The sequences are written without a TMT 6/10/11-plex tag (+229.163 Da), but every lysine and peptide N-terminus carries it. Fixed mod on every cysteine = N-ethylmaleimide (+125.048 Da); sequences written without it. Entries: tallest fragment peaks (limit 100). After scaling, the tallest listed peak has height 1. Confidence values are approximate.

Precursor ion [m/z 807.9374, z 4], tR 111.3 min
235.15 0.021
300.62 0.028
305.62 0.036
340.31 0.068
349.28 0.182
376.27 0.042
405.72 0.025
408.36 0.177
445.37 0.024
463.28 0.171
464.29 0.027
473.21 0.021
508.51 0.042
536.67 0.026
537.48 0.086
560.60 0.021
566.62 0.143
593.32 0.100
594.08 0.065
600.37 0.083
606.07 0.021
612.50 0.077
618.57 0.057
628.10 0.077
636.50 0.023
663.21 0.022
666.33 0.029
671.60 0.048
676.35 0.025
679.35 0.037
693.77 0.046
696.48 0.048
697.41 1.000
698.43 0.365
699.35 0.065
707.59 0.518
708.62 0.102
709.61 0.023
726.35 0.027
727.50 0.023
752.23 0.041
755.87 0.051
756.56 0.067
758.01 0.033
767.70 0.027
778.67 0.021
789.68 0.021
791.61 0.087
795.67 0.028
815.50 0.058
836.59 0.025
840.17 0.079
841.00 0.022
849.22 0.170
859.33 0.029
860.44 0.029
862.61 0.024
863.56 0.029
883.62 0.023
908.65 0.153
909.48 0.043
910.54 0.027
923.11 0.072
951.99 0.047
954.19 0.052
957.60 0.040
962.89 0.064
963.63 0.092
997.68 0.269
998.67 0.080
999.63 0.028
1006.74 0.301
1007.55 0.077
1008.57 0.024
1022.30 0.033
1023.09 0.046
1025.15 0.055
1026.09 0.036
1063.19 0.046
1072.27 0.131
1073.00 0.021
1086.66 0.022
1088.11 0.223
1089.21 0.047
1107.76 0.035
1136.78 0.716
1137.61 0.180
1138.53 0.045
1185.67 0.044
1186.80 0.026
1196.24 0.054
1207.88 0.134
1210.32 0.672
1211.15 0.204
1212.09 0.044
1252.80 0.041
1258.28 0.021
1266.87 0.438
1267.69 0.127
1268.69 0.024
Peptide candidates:
#1 KLDSLGLCPVSCSMEFIPHSK (confidence 99%)
Chemical formula: C136[13C]12H237N30[15N]3O40S3; Precursor mass error: +6.3 ppm; Share of listed intensity explained: 60%; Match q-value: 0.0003; Protein: Translational activator of cytochrome c oxidase 1 (Taco1, Q8K0Z7); Location: 242-262; Species: Mus musculus; Neutral mass: 3227.720 Da
Interpreted peaks: y4+ 697.41 | b15++ 1136.78 | b16++ 1210.32 | b8++ 707.59 | b17++ 1266.87 | y4+ isotope 698.43 | b13++ 1006.74 | b5-H2O+ or b13-H2O++ 997.68 | y4++ 349.28 | b3++ 408.36 | y2+ 463.28 | b11++ 849.22 | y13++ 908.65 | y18++ 1207.88 | b14++ 1072.27 | b7++ 593.32 | y3+ 600.37 | b3+ 815.50 | b7+ 1185.67 | y1+ 376.27 | y6+ 957.60 | y2+ isotope 464.29 | b7+ isotope 1186.80 | y7+ 1086.66

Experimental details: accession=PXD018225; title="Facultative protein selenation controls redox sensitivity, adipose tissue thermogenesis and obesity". Source organism: Mus musculus. Tissue homogenized with TCEP and iodoacetamide or NEM alkylation, LysC/trypsin digestion, C18 SPE; nanoLC C18 180 min gradient, data-dependent MS/MS on Orbitrap (Fusion/Velos), some experiments with TMT SPS-MS3 quantitation. For digestion, trypsin was used. Spectra from LTQ Orbitrap Velos, fragmentation method CID. Low-resolution MS/MS; allow 0.5 m/z on fragment masses.